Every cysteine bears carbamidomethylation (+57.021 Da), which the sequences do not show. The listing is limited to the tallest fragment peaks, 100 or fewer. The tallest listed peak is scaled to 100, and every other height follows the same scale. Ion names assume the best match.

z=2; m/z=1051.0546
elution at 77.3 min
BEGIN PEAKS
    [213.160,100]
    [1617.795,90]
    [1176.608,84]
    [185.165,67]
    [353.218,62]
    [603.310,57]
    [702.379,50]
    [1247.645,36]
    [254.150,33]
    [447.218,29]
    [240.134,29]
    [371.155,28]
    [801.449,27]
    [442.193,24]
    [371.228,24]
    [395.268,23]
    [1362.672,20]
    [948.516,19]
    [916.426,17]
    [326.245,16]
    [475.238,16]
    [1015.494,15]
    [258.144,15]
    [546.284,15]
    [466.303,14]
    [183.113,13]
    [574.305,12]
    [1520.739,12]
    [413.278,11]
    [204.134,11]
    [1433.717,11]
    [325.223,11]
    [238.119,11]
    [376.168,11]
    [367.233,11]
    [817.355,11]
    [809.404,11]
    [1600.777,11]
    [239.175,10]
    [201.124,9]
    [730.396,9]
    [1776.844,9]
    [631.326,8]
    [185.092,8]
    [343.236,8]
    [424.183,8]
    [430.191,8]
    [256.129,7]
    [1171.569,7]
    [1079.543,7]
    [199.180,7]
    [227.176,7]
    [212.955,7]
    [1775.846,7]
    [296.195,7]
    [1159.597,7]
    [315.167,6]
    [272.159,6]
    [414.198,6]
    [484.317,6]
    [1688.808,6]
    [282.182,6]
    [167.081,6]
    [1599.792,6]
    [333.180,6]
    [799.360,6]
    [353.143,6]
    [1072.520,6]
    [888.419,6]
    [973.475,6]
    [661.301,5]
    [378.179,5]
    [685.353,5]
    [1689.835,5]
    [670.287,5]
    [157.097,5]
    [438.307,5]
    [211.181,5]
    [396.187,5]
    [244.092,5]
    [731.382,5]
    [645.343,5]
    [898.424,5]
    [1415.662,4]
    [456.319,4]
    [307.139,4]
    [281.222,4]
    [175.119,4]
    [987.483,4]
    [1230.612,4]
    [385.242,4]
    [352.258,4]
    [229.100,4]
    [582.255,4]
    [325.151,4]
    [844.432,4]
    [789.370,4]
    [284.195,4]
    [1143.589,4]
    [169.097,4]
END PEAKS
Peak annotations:
  213.160 b2
  1617.795 y16
  1176.608 y11
  185.165 a2
  603.310 y6
  702.379 y7
  1247.645 y12
  254.150 int ISA-H2O
  447.218 y4
  371.155 int PSAD
  801.449 y8
  442.193 int PSADA
  395.268 b4-H2O
  1362.672 y13
  948.516 y9
  326.245 b3
  475.238 int PMFV
  546.284 y5
  466.303 b5-H2O
  183.113 int IS-H2O
  574.305 int PMFVV
  1520.739 y15
  413.278 b4
  204.134 y2
  1433.717 y14
  238.119 int SAP-H2O
  376.168 int PMF
  809.404 y16++
  1600.777 y16-NH3
  201.124 int IS
  1776.844 y18 M+1
  631.326 int PMFVVG
  185.092 int PS
  430.191 y4-NH3
  256.129 int SAP
  1079.543 y10
  199.180 int II-CO
  227.176 int II
  1775.846 y18
  1159.597 y11-NH3
  315.167 y3-H2O
  272.159 int ISA
  484.317 b5
  1688.808 y17
  167.081 int PS-H2O
  1599.792 y16-H2O
  333.180 y3
  888.419 y18++
  685.353 y7-NH3
  157.097 int VG
  244.092 int NE
  456.319 a5
  1230.612 y12-NH3
  385.242 int IISA
  229.100 int PM
  169.097 int AP
Proposed sequence: VIISAPSADAPMFVVGVNEGK
Confidence: near certain, 99%
Explained intensity: 73%
Protein: Glyceraldehyde-3-phosphate dehydrogenase (DPMN_123012, A0A9D4GTI0)
Location: 119-139
Taxon: Dreissena polymorpha

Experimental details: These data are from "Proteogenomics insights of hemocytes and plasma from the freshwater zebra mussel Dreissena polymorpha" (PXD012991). Source organism: Dreissena polymorpha. Digestion was done with trypsin. Mass spectrometer used: Q Exactive.